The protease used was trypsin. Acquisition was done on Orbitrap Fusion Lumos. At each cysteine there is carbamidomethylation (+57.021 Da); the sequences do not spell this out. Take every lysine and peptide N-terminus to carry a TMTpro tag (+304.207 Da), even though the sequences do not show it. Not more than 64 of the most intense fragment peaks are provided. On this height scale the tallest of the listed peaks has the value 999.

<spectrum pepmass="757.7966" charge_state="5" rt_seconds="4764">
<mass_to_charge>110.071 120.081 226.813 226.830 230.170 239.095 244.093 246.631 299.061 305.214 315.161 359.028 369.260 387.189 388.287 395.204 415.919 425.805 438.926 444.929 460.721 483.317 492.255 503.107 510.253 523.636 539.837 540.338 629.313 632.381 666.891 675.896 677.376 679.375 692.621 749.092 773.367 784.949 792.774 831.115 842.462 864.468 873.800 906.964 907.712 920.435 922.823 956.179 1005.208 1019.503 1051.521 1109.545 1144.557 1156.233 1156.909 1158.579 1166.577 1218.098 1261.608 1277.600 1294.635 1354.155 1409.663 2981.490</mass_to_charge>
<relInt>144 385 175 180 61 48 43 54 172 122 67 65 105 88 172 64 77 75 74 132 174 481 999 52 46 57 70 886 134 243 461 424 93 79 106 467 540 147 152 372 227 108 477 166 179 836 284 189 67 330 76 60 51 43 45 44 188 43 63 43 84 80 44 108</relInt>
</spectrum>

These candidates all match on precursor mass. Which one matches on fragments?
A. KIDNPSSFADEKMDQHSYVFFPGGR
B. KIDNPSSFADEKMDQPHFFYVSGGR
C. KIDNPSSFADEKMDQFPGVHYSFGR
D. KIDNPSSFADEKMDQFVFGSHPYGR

D; KIDNPSSFADEKMDQFVFGSHPYGR. The b and y ions that match come to 19 for A, 19 for B, 24 for C and 31 for D.

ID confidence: 99%
Peak assignments:
y3: 395.204
y4: 492.255
y4 2+: 246.631
y5: 629.313
y5 2+: 315.161
y7: 773.367
y7 2+: 387.189
y8: 920.435
y8 2+: 460.721
y9: 1019.503
y9 2+: 510.253
y10: 1166.577
y11: 1294.635
y12: 1409.663
y15 2+: 1051.521
y17 2+: 1144.557
y18 2+: 1218.098
y19 2+: 1261.608
b1 2+: 369.260
b2 2+: 425.805
b3 2+: 483.317
b4 2+: 540.338
b6 2+: 632.381
b7 2+: 675.896
b9 2+: 784.949
b10 2+: 842.462
b12 3+: 749.092
b13 3+: 792.774
b14 3+: 831.115
b15 3+: 873.800
b16 3+: 922.823
y11-NH3: 1277.600
b7-H2O 2+: 666.891
int(DQ): 244.093
int(DEK): 677.376
int(KMD): 679.375
immonium H: 110.071
immonium F: 120.081
cleaved tag: 305.214